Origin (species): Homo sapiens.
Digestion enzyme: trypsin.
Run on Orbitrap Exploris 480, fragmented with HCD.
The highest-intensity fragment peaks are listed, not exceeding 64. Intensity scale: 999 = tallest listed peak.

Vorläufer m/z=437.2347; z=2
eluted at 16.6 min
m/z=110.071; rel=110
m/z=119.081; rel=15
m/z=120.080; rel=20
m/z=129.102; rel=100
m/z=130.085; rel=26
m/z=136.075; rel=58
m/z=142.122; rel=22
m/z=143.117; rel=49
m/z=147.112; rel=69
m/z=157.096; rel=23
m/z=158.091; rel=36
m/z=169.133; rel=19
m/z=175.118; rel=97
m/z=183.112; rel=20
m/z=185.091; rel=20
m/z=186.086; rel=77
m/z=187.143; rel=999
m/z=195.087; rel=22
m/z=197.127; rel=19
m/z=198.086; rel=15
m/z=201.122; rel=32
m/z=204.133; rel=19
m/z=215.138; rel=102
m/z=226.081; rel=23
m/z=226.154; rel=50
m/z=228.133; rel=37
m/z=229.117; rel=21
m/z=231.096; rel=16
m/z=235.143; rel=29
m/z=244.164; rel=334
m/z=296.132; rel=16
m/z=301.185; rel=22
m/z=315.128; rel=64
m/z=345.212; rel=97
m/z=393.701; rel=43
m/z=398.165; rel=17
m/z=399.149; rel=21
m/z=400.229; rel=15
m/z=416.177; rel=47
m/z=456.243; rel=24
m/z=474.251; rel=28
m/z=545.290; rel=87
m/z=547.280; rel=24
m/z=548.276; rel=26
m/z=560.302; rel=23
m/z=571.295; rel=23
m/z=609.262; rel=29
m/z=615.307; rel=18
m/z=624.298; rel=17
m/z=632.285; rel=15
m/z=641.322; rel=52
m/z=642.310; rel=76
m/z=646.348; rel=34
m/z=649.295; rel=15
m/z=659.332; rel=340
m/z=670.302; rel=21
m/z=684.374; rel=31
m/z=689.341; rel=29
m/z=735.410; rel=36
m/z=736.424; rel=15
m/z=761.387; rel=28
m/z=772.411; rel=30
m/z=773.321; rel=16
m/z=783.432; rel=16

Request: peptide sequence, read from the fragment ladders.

Since the precursor at m/z 437.2347 has charge 2+, its neutral mass is 872.455 Da.

y-ion ladder, read starting at the C-terminus, from H2O plus a proton (19.018):
y1 147.112: +128.094 = K
y2 244.164: +97.052 = P
y3 345.212: +101.048 = T
y4 474.251: +129.039 = E
y5 545.290: +71.039 = A
y6 659.332: +114.042 = N
y7 772.411: +113.079 = L/I
Between the last y ion and the whole peptide (MH+): 101.05 = T

Calculated mass 872.460 Da; matched peptide TLNAETPK. These steps cannot tell L from I.

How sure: 99%
Matched peaks: 129.102 [y1-H2O+]; 130.085 [y1-NH3+]; 147.112 [y1+]; 158.091 [int. NA-CO]; 186.086 [int. NA]; 187.143 [a2+]; 197.127 [b2-H2O+]; 215.138 [b2+]; 226.154 [y2-H2O+]; 228.133 [int. LN]; 229.117 [y4-NH3++]; 231.096 [int. ET]; 244.164 [y2+]; 301.185 [a3+]; 315.128 [int. NAE]; 345.212 [y3+]; 416.177 [int. NAET]; 456.243 [y4-H2O+]; 474.251 [y4+]; 545.290 [y5+]; 641.322 [y6-H2O+]; 642.310 [y6-NH3+]; 659.332 [y6+]; 772.411 [y7+]